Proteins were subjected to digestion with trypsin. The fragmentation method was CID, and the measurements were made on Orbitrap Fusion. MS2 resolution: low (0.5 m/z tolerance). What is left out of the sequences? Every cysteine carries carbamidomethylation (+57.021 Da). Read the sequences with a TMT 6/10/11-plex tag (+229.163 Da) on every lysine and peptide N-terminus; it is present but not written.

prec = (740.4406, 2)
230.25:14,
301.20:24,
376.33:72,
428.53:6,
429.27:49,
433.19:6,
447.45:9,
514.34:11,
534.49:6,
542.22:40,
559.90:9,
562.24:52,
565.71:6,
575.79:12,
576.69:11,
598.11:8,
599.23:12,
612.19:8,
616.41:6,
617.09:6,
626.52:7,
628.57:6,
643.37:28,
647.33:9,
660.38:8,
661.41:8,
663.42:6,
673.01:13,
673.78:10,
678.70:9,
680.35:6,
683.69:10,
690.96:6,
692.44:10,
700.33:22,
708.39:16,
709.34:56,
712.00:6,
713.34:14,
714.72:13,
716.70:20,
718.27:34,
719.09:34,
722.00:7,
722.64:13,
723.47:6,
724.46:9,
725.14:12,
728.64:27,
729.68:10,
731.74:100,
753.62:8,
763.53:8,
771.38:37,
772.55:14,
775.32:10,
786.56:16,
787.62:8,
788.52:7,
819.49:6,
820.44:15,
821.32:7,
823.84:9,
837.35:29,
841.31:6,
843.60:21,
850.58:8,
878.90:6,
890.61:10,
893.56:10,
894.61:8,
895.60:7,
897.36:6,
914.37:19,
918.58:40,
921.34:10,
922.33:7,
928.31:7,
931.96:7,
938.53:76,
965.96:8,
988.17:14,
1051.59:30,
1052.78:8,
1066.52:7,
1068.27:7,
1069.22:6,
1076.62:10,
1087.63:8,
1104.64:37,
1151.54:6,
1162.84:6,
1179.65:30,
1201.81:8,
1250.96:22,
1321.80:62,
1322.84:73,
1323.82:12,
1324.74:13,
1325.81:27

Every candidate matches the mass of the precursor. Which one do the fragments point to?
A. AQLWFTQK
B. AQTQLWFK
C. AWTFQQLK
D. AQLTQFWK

D. Ion matches (b and y): 9 for A, 8 for B, 5 for C and 14 for D.

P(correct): 0.99
Identified fragments:
* 301.20 = b1
* 376.33 = y1
* 429.27 = b2
* 514.34 = a3
* 542.22 = b3
* 562.24 = y2
* 626.52 = b4-NH3
* 643.37 = b4
* 692.44 = y3-NH3
* 709.34 = y3
* 731.74 = prec-H2O(2+)
* 753.62 = b5-H2O
* 771.38 = b5
* 772.55 = b5 isotope
* 819.49 = y4-H2O
* 820.44 = y4-NH3
* 821.32 = y4-NH3 isotope
* 837.35 = y4
* 918.58 = b6
* 938.53 = y5
* 1051.59 = y6
* 1052.78 = y6 isotope
* 1087.63 = b7-NH3
* 1104.64 = b7
* 1179.65 = y7